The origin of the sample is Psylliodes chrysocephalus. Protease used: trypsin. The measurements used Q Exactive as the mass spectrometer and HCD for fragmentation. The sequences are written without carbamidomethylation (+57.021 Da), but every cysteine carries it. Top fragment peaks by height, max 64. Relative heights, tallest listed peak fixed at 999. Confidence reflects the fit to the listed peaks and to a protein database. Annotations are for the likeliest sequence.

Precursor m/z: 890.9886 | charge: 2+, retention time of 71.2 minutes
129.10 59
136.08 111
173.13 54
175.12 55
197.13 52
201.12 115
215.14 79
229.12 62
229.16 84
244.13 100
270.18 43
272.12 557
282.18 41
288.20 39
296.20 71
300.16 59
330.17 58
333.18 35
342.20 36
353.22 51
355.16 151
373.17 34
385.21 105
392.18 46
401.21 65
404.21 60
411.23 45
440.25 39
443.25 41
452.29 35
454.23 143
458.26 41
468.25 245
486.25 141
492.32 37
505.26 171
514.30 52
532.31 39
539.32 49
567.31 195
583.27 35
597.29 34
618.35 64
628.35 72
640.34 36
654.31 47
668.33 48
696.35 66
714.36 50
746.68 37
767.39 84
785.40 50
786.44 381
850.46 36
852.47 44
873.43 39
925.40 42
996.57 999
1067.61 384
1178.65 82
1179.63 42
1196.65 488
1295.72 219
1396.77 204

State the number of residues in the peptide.
It has 18 residues.

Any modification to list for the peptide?
None.

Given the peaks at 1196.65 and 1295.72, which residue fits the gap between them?
The spacing of 99.07 matches valine (V), whose residue mass is 99.07.

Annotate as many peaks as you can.
996.57 (y10) | 272.12 (b3) | 1196.65 (y12) | 1067.61 (y11) | 786.44 (y8) | 468.25 (b5-H2O) | 1295.72 (y13) | 1396.77 (y14) | 567.31 (b6-H2O) | 505.26 (y5) | 486.25 (b5) | 201.12 (internal TV) | 385.21 (b4) | 244.13 (a3) | 767.39 (b8-H2O) | 1178.65 (y12-H2O) | 215.14 (internal LT) | 696.35 (b7-H2O) | 618.35 (y6) | 229.12 (internal VE) | 404.21 (y4) | 300.16 (internal VEA) | 129.10 (y1-H2O) | 330.17 (internal TVE) | 173.13 (internal TV-CO) | 197.13 (internal LT-H2O) | 714.36 (b7) | 411.23 (internal EAPL) | 270.18 (internal GVL) | 1179.63 (y12-NH3) | 282.18 (internal APL) | 458.26 (a5) | 443.25 (internal LTVE) | 492.32 (internal PLPAI) | 333.18 (y3)

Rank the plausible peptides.
DGVLTVEAPLPAITAGEK
Certainty: confident, 99%

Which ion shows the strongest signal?
Identity of m/z 996.57: y10 - the last 10 residues (PLPAITAGEK), charge 1+.

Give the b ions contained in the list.
b3, b4, b5 and b7.

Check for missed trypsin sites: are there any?
No missed sites.